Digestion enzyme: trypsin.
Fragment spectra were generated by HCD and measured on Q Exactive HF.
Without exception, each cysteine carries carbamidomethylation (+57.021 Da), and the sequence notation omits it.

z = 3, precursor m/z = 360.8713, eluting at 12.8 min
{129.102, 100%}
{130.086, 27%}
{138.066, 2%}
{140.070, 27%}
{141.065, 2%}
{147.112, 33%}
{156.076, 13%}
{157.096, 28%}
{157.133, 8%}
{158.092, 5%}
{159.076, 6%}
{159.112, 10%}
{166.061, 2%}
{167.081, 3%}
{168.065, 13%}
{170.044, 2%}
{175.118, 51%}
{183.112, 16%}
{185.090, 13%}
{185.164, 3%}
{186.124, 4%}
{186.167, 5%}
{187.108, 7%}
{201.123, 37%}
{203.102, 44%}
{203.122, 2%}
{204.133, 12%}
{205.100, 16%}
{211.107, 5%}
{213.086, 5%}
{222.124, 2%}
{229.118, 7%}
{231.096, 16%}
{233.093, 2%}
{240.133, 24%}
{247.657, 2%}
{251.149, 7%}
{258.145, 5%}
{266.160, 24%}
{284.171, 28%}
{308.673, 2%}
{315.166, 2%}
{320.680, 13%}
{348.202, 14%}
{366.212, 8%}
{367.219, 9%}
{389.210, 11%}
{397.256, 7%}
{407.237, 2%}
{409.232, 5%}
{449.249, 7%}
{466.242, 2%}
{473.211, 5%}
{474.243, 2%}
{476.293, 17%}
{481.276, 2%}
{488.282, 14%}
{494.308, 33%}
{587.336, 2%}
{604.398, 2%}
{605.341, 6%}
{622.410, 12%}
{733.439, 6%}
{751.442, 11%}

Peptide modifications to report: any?
Modifications to report: none.

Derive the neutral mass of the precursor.
Subtract 1.00728 from the m/z and multiply the result by 3: 1079.592 Da.

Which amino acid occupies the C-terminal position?
Lysine, written K.

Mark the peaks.
| m/z | ion |
|---|---|
| 147.112 | y1 |
| 284.171 | y2 |
| 397.256 | y3 |
| 494.308 | y4 |
| 247.657 | y4 2+ |
| 622.410 | y5 |
| 751.442 | y6 |
| 231.096 | b2 |
| 129.102 | y1-H2O |
| 130.086 | y1-NH3 |
| 266.160 | y2-H2O |
| 733.439 | y6-H2O |
| 367.219 | y6-H2O 2+ |
| 481.276 | y8-H2O 2+ |
| 213.086 | b2-H2O |
| 203.102 | a2 |
| 348.202 | internal-PLH |

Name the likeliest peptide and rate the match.
* TEVEKPLHK, almost certain

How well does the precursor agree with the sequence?
Theory gives m/z 360.8731; the error is then -5.0 ppm.